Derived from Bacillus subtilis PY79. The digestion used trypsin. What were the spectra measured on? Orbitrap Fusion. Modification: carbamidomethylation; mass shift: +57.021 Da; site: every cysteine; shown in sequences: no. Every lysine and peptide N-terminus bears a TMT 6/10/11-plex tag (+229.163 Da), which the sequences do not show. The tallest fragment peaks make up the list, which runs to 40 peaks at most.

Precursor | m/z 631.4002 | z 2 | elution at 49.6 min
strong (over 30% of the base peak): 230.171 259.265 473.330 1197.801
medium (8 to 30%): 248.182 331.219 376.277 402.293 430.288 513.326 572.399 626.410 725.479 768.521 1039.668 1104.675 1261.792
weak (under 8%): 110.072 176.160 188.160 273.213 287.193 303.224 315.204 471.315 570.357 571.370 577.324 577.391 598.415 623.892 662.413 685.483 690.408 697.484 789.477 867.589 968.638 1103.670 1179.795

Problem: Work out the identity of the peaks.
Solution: [(376.28, "y1 +K"), (473.33, "y2 +P"), (572.40, "y3 +V"), (685.48, "y4 +I"), (331.22, "b1 +T"), (430.29, "b2 +V"), (577.32, "b3 +M[Oxidation]"), (690.41, "b4 +I"), (789.48, "b5 +V"), (768.52, "y5-CH4SO"), (867.59, "y6-CH4SO"), (513.33, "b3-CH4SO"), (626.41, "b4-CH4SO"), (725.48, "b5-CH4SO"), (303.22, "a1"), (402.29, "a2"), (662.41, "a4"), (1261.79, "p"), (230.17, "intact tag")]

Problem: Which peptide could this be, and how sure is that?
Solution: TVM[Oxidation]IVPK
Reliability: 99%

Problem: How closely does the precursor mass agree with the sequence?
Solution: Theoretical m/z = 631.4013, thus error = -1.8 ppm.

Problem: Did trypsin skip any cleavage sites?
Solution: None were missed.